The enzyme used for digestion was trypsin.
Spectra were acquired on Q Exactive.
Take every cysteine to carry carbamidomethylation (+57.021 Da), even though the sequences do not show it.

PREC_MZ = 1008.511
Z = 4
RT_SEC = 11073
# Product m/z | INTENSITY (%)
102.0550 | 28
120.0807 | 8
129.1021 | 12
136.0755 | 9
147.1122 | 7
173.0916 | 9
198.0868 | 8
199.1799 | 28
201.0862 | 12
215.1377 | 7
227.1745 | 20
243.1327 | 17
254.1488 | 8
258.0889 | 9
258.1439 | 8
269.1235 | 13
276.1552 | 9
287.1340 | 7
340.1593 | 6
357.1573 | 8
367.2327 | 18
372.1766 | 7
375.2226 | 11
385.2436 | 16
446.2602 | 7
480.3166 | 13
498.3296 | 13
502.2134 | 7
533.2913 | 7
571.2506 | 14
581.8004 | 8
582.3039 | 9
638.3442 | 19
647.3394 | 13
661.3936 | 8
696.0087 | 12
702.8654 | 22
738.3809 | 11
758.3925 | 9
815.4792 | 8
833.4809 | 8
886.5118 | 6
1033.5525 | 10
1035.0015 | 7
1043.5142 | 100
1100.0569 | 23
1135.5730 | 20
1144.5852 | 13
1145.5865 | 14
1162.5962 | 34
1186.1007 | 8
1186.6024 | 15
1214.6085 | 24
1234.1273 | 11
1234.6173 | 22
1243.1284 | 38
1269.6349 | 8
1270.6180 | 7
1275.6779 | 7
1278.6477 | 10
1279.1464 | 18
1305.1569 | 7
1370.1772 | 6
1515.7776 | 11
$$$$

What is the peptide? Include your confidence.
LLGTIYTAAEEIEAAGGTALPCVVDVRDEQQINSAVEK - 99%

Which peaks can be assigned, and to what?
imm(E) = 102.0550, y1-H2O = 129.1021, imm(Y) = 136.0755, y1 = 147.1122, internal TA = 173.0916, a2 = 199.1799, internal AE = 201.0862, internal TI = 215.1377, b2 = 227.1745, internal EI = 243.1327, internal PC = 258.0889, y2-H2O = 258.1439, y2 = 276.1552, internal AGGT = 287.1340, internal PCV = 357.1573, b4-H2O = 367.2327, internal EEI = 372.1766, y3 = 375.2226, b4 = 385.2436, y4 = 446.2602, b5-H2O = 480.3166, b5 = 498.3296, y5 = 533.2913, internal PCVVD = 571.2506, y6 = 647.3394, b6 = 661.3936, y18^3 = 696.0087, y13^2 = 758.3925, b8 = 833.4809, b9-H2O = 886.5118, b10 = 1033.5525, y18-NH3^2 = 1035.0015, y18^2 = 1043.5142, y19^2 = 1100.0569, y20^2 = 1135.5730, b11-H2O = 1144.5852, y10 = 1145.5865, b11 = 1162.5962, y21^2 = 1186.1007, y21^2 13C = 1186.6024, y22^2 = 1214.6085, y23-H2O^2 = 1234.1273, y23-NH3^2 = 1234.6173, y23^2 = 1243.1284, y24-H2O^2 = 1269.6349, b12 = 1275.6779, y24^2 = 1278.6477, y24^2 13C = 1279.1464, y25-H2O^2 = 1305.1569, y26-NH3^2 = 1370.1772, y13 = 1515.7776